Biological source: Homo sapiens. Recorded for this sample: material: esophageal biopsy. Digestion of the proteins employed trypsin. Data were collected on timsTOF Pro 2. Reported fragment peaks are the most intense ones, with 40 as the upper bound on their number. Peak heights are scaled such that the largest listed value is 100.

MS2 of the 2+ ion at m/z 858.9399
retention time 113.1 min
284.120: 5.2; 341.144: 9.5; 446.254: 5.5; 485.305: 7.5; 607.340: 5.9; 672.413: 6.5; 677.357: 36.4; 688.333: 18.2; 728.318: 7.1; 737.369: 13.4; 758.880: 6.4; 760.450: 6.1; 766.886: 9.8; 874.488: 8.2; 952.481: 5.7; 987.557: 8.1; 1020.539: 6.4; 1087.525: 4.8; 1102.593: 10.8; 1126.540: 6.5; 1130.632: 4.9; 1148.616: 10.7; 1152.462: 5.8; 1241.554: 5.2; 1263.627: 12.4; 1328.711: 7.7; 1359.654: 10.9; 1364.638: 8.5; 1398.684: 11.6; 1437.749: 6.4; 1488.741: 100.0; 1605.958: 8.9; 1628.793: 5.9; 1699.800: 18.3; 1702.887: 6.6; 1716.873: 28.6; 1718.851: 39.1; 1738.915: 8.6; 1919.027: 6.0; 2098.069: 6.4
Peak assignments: 952.481 is y8; 1148.616 is y10 +PV; 1263.627 is y11 +D; 1488.741 is y13 +PQ; 987.557 is y9-CH4SO; 1716.873 is prec; 341.144 is int(PQD)
What it could be:
#1 DLPQDPVELAM[+15.9949]FGLR - high
PTMs: oxidation on M11 | Formula: C76H121N19O24S | Monoisotopic mass: 1715.8553 Da | Mass error: +5.8 ppm | Explained intensity: 35% | Bonds covered: 4 of 14 | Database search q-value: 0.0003 | Protein match: Evolutionarily conserved signaling intermediate in Toll pathway, mitochondrial (ECSIT, Q9BQ95) | Residues: 218-232 | Measured neutral mass: 1715.865 Da | Order taken from the database: D1-L2, P3-Q4, P6-V7, E8-R15